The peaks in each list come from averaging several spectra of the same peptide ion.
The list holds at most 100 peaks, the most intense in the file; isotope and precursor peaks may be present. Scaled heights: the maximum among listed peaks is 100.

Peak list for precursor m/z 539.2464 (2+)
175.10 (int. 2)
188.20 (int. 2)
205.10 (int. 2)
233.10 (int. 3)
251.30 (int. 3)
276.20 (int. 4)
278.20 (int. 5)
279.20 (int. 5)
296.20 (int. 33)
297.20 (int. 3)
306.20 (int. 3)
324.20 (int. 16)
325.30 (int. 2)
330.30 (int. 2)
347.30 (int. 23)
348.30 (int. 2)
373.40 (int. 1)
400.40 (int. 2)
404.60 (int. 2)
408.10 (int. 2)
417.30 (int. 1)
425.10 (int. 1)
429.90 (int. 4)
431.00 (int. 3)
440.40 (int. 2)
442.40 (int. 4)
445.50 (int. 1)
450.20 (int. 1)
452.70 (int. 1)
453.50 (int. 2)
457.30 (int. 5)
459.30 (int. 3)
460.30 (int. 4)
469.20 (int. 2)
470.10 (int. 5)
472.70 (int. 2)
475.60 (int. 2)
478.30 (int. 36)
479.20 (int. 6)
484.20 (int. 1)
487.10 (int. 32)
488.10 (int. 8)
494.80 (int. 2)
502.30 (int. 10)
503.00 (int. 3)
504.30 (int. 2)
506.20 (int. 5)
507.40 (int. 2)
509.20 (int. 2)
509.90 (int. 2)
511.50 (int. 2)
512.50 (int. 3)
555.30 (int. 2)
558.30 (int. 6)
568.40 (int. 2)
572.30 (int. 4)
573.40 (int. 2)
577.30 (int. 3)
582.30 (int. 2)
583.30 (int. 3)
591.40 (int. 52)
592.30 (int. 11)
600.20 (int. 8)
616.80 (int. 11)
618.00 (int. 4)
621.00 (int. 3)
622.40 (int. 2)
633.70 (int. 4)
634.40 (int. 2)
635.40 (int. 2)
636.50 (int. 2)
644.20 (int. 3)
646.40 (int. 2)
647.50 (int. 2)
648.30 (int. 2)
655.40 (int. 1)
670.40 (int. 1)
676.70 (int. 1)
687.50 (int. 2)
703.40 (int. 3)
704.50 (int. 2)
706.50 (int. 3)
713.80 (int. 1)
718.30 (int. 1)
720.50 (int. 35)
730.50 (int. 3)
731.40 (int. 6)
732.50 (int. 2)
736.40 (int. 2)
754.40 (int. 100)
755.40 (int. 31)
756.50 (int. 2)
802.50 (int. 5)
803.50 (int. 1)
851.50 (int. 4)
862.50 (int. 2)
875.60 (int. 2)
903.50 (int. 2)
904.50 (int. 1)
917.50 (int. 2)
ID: C[+57.0215]YYLMATR, probability 99%
Chemical formula: C47H72N12O13S2
Monoisotopic mass: 1076.4783 Da
Share of listed intensity explained: 63%
Taxon: Escherichia coli
Residues the ladder does not order: none
Peak annotations: 754.40: y_6, 591.40: y_5, 478.30: y_4, 296.20: a_2, 487.10: b_3, 755.40: y_6 isotope, 347.30: y_3, 324.20: b_2, 592.30: y_5 isotope, 488.10: b_3 isotope, 600.20: b_4, 731.40: b_5, 479.20: y_4 isotope, 802.50: b_6, 460.30: y_4-H2O, 276.20: y_2, 572.30: a_4, 703.40: a_5, 306.20: b_2-H2O, 736.40: y_6-H2O, 469.20: b_3-H2O, 917.50: y_7, 175.10: y_1, 732.50: b_5 isotope, 803.50: b_6 isotope

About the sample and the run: The sample is from Escherichia coli. Method used for fragmentation: CID. Expect fragment mass errors of up to 0.5 m/z.